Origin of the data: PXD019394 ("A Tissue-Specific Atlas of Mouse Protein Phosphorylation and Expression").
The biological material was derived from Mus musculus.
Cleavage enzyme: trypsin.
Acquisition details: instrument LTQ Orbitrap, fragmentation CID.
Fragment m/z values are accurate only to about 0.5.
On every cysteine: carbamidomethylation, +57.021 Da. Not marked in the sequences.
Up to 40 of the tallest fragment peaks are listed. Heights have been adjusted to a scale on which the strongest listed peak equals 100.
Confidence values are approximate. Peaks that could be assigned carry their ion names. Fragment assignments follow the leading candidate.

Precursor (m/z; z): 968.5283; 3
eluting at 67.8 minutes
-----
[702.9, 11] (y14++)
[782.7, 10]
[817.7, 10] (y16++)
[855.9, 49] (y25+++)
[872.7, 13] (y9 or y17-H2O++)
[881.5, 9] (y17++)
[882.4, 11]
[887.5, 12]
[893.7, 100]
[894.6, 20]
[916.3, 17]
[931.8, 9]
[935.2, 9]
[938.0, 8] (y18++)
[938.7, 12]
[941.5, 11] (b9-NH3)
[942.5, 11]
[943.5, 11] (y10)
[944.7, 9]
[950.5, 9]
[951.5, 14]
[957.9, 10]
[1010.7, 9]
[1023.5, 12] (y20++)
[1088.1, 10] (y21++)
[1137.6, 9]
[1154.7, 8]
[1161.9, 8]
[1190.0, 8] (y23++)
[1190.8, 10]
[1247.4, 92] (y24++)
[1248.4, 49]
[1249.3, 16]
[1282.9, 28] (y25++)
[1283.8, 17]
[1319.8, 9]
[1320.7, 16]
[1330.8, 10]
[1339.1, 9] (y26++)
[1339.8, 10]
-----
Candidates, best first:
* LLLAN(+0.98)GM(+15.99)EVALQTEPHLLAGTVNPTVGK [low]
* LLLANGM(+15.99)EVALQTEPHLLAGTVNPTVGK via the M+1 peak [very low]
* LLLANGM(+15.99)EVALQ(+0.98)TEPHLLAGTVNPTVGK [very low]
Precursor neutral mass: 2902.563 Da